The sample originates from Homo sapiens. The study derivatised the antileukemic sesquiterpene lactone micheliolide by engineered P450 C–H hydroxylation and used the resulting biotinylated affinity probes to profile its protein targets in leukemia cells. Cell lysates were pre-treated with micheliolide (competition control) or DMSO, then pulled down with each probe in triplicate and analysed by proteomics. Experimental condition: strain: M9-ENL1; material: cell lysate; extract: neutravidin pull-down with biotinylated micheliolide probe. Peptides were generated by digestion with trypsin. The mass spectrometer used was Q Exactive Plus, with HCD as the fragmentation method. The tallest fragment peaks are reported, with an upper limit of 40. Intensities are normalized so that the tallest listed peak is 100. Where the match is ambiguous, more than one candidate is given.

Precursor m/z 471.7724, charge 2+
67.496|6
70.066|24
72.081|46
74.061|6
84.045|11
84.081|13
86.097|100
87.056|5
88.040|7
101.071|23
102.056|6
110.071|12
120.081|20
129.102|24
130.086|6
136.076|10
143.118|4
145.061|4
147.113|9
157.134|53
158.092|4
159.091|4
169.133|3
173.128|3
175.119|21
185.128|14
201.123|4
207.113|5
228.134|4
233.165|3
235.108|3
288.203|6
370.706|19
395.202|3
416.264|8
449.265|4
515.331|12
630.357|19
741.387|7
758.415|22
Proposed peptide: ALQDVQIR (confidence 0.99)
PTMs: none
Matched intensity: 67%
Backbone bonds with an ion: 6 of 7
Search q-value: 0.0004
From protein: Enhancer of mRNA-decapping protein 4 (EDC4, Q6P2E9)
Protein's organism: Homo sapiens
Peaks accounted for: 86.097 is imm. L/I | 157.134 is a2 | 72.081 is imm. V | 101.071 is imm. Q | 758.415 is y6 | 175.119 is y1 | 630.357 is y5 | 370.706 is y6-H2O++ | 185.128 is b2 | 515.331 is y4 | 84.045 is imm. Q-NH3 | 416.264 is y3 | 741.387 is y6-NH3 | 88.040 is imm. D | 288.203 is y2 | 158.092 is y1-NH3 | 228.134 is internal VQ